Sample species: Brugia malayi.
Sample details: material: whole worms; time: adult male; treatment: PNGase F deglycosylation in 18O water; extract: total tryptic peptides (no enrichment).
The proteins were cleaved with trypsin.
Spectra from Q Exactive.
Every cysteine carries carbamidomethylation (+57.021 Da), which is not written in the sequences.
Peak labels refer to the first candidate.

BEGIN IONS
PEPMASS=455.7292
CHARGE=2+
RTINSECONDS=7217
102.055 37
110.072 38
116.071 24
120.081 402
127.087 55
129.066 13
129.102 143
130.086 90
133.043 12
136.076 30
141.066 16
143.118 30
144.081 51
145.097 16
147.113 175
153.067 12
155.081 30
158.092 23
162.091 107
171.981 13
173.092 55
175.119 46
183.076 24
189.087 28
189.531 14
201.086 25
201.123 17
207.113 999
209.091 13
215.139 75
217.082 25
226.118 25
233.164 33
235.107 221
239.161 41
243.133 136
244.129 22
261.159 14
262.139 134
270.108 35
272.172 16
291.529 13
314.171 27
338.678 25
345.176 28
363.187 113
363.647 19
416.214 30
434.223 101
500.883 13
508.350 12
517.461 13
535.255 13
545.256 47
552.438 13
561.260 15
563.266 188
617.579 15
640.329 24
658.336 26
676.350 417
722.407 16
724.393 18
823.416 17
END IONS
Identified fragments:
102.055: Imm-E
120.081: Imm-F
129.102: y1-H2O
130.086: y1-NH3
145.097: int(AT-CO)
147.113: y1
155.081: int(AT-H2O)
173.092: int(AT)
183.076: int(EA-H2O)
189.087: int(TD-CO)
201.086: int(EA)
207.113: a2
215.139: int(LE-CO)
217.082: int(TD)
233.164: int(FL-CO)
235.107: b2
243.133: int(LE)
244.129: y2-H2O
261.159: int(FL)
262.139: y2
314.171: int(LEA)
338.678: y6^2
345.176: y3-H2O
363.187: y3
416.214: y4-H2O
434.223: y4
545.256: y5-H2O
563.266: y5
658.336: y6-H2O
676.350: y6
823.416: y7
First choice: SFLEATDK [99%]
Formula: C40H63N9O15
Precursor error: -0.6 ppm
Explained intensity: 82%
Cleavages seen: 7 of 7
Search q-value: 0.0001
Protein match: BMA-IFB-1, isoform b (bma-ifb-1, A0A0J9XVJ6)
Location: 75-82
Observed mass: 909.444 Da